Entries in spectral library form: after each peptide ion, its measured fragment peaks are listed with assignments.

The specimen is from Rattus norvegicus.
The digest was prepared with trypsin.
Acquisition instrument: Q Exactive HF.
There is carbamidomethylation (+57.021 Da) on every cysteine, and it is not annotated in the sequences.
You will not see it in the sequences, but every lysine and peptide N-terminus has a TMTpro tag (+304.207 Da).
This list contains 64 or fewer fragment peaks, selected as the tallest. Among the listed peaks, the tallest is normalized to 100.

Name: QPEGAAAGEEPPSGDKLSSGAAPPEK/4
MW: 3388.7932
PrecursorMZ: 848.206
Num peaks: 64
187.0712 4 internal EG
227.1025 2 internal PE
230.1701 3
258.1082 2 internal EGA
259.0923 2 internal EE
284.1235 2 internal PEG
305.2142 2 cleaved tag
316.1139 2 internal GEE
387.2362 3
388.2870 2
433.2727 21 b1
451.3196 7 y1
580.3621 4 y2
619.3489 2
659.3679 7 b3
677.4150 31 y3
716.3893 9 b4
769.4163 2 b5-H2O
773.4655 3
774.4677 100 y4
787.4267 28 b5
812.3423 3
840.4516 2 b6-H2O
845.5050 5 y5
858.4631 25 b6
886.4944 2 internal PPSGDK
902.5261 2 internal PSGDKL
919.5532 2
929.5004 16 b7
973.5635 2 y7
986.5228 7 b8
999.5800 6
1115.5651 9 b9
1147.6300 2 y9
1204.6486 2
1216.6139 5 a10
1244.6078 24 b10
1273.7067 4
1275.6869 5
1283.6908 2
1301.7020 11
1344.7448 9
1354.7290 3
1372.7389 30
1469.7906 3
1501.7826 2
1538.8395 2
1687.8469 2
1692.0089 3
1865.0630 2 y13
1952.0953 2 y14
1985.0591 2
1990.0781 9
2048.1438 9
2127.1890 3
2145.1973 32
2243.1750 2 b17
2256.2297 2
2460.3101 3
2473.2668 2
2516.3010 2
2542.4338 7
2544.2942 7
2615.3374 8
Estimated confidence: almost certain

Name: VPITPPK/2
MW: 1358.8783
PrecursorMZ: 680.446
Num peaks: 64
110.0712 17
120.0807 22
136.0756 4
171.1128 2 internal TP-CO
173.1493 2
175.1189 3
183.1491 3 internal PI-CO
199.1077 2 internal TP
211.1441 3 internal PI
230.1701 14
232.1768 3
233.1802 5
235.1078 4
248.1937 2
304.2302 3
305.2144 31 cleaved tag
312.1916 3 internal PIT
323.2258 20
376.2878 37 a1
388.2889 6
392.2479 2
403.2795 2
404.2827 86 b1
408.2598 5
434.2573 2
436.2548 27
440.2827 3
450.3165 2
451.3199 47 y1
452.2826 2
484.2899 2
485.2882 4
488.3005 2
490.3063 4
501.3358 2 b2
533.3079 6
538.3522 2
548.3732 24 y2
566.3459 2
586.4247 3 a3
598.3889 6
614.4199 9 b3
627.4147 2 y3-H2O
644.4233 2
645.4256 100 y3
652.3801 14
668.3574 4
671.4401 2 precursor-H2O++
697.4568 2 b4-H2O
702.4464 2
713.4155 6
715.4683 13 b4
728.4625 2 y4-H2O
746.4733 25 y4
782.3994 2
796.4669 2
801.4921 3
911.4430 3
938.5984 3 y6-H2O
956.6100 37 y6
1198.7490 6
1200.7394 3
1202.7664 5
1204.7552 6
Estimated confidence: almost certain

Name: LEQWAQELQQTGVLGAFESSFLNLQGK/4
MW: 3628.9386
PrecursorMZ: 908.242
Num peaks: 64
120.0807 32 imm(F)
159.0917 21 imm(W)
197.1284 7
200.1030 6 internal AQ
226.1186 9
242.1500 10 internal LQ
257.1236 6 internal QQ
258.1086 15 internal EQ
277.1183 7 internal FE
297.1562 8
305.2144 7 cleaved tag
308.1981 7
329.1456 7 internal AQE
348.2567 25
368.1929 8
418.2986 9 b1
451.3200 26 y1
508.3416 82 y2
547.3412 11 b2
548.3735 27
561.3315 20
619.3740 19 y3-NH3
622.3198 13
636.4005 57 y3
650.3889 7
658.3845 8
675.4003 54 b3
717.4465 8
729.4218 19
749.4851 26 y4
800.4590 30
803.4581 9
810.4686 6
830.5308 7
833.4833 10 a4
846.5059 16 y5-NH3
861.4788 55 b4
863.5286 37 y5
895.4477 7
913.5445 15
915.4938 12 b5-NH3
932.5163 91 b5
976.6119 18 y6
1001.6343 15
1060.5748 41 b6
1123.6820 8 y7
1140.6317 8
1158.6423 15
1189.6179 100 b7
1210.7137 7 y8
1297.7465 9 y9
1302.7032 48 b8
1430.7617 22 b9
1524.8925 12
1558.8191 16 b10
1590.8628 17
1641.8591 9 b11-H2O
1659.8656 14 b11
1698.8776 11 b12-H2O
1735.0240 20
1797.9423 7 b13-H2O
2269.3428 18
2722.4680 36
2890.6533 12
Estimated confidence: almost certain

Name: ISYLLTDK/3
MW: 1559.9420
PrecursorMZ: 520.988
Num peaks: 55
120.0807 4
136.0756 23 imm(Y)
142.1225 1
152.1069 2
154.0499 1
171.0763 3
187.1440 3 internal LT-CO
189.0868 3 internal TD-CO
197.1284 1 internal LT-H2O
199.0712 1 internal TD-H2O
199.1804 2
215.1389 4 internal LT
217.0818 3 internal TD
230.1701 5
232.1767 1
233.1802 2
235.0747 1
235.1077 2
243.1339 1
305.2143 8 cleaved tag
312.1551 1
388.2878 5
390.3033 5 a1
418.2984 17 b1
450.3170 2
451.3197 43 y1
461.3030 1
477.3360 1 a2
487.3199 12 b2-H2O
504.3271 2
505.3303 37 b2
543.3536 1
548.3365 2 y2-H2O
564.4034 4
565.3441 1
566.3466 44 y2
622.3884 3
638.3824 1
639.3947 1
640.3988 21 a3
649.3828 4 y3-H2O
650.3832 22 b3-H2O
666.3922 2
667.3940 46 y3
668.3939 100 b3
677.3786 6
734.4731 2
753.4828 12 a4
762.4680 9 y4-H2O
780.4775 11 y4
781.4775 72 b4
880.4876 2
884.5019 1
885.5046 2
894.5614 6 b5
Estimated confidence: almost certain

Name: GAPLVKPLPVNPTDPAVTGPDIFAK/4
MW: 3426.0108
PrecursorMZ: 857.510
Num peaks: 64
120.0807 3 imm(F)
141.1021 5 internal AP-CO
169.0969 11 internal AP
213.0867 14 internal DP
230.1699 5
268.1654 6 internal PAV
270.1082 11 internal GPD
284.1244 3 internal DPA
296.1240 4 internal PTD-H2O
298.1752 2
305.2142 5 cleaved tag
311.1712 8 internal PVN
314.1345 7 internal PTD
326.1702 5 internal PDI
351.2026 3
355.1974 6 internal VTGP
362.2356 3 b1
369.2130 3 internal PAVT
371.1557 6 internal TGPD
383.1923 3 internal DPAV
388.2878 4
428.1772 5 internal NPTD
433.2726 12 b2
451.3197 30 y1
456.2450 4
482.2245 5 internal PTDPA
484.2386 4
521.3083 3 internal PLPVN
522.3569 41 y2
581.2933 3 internal PTDPAV
624.2990 10 internal PVNPTD
638.3143 2
643.4100 7 b4
668.4238 2
669.4257 56 y3
742.4732 9 b5
745.4782 2
782.5101 9 y4
834.4372 6
897.5358 3 y5
994.5891 17 y6
1019.6607 3
1051.6104 14 y7
1146.7853 4 a6
1152.6580 13 y8
1174.7802 100 b6
1228.7949 3
1271.8334 5 b7
1356.9222 13 a8
1384.9172 93 b8
1419.8173 4 y11
1553.0438 8 a10
1557.7914 3
1581.0385 38 b10
1667.0850 5 a11
1695.0802 72 b11
1713.9291 25
1792.1371 2 b12
1893.1830 7 b13
1990.1843 10 b14-H2O
2008.2084 50 b14
2158.2869 4 b16-H2O
2176.2993 9 b16
2275.3655 5 b17
Estimated confidence: almost certain